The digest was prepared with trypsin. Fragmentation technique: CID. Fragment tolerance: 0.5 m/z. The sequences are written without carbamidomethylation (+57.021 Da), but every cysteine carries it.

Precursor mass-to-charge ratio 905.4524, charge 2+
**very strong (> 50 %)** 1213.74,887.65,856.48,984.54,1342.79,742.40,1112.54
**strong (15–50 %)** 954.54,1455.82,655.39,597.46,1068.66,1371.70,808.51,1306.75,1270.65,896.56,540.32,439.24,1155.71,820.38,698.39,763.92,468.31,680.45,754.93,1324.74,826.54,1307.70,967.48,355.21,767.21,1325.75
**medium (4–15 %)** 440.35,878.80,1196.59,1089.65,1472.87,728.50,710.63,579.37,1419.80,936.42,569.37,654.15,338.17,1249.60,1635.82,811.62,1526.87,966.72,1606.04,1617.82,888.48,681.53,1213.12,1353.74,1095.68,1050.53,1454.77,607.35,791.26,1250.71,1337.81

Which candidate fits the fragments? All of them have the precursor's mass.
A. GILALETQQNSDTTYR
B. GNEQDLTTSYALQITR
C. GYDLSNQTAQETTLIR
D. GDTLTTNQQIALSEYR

Candidate A: GILALETQQNSDTTYR. b and y ions matched in the spectrum: 28 for A, 3 for B, 2 for C and 3 for D.

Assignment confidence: 0.99
Fragment ions:
- y10, 1213.74
- y7, 856.48
- y8, 984.54
- y11, 1342.79
- y6, 742.40
- y9, 1112.54
- b9, 954.54
- y12, 1455.82
- y5, 655.39
- b6, 597.46
- b10, 1068.66
- b13, 1371.70
- b8-H2O, 808.51
- b12, 1270.65
- precursor-H2O²⁺, 896.56
- y4, 540.32
- y3, 439.24
- b11, 1155.71
- y14²⁺, 820.38
- b7, 698.39
- y13²⁺, 763.92
- b5, 468.31
- b7-H2O, 680.45
- b8, 826.54
- y8-NH3, 967.48
- b4, 355.21
- y10-NH3, 1196.59
- b14, 1472.87
- y12²⁺, 728.50
- b6-H2O, 579.37
- a6, 569.37
- y2, 338.17
- b15, 1635.82
- y14-H2O²⁺, 811.62
- y13, 1526.87
- b15-H2O, 1617.82
- b7-H2O 13C, 681.53
- b13-H2O, 1353.74
- b10-H2O, 1050.53
- b14-H2O, 1454.77
- y10²⁺, 607.35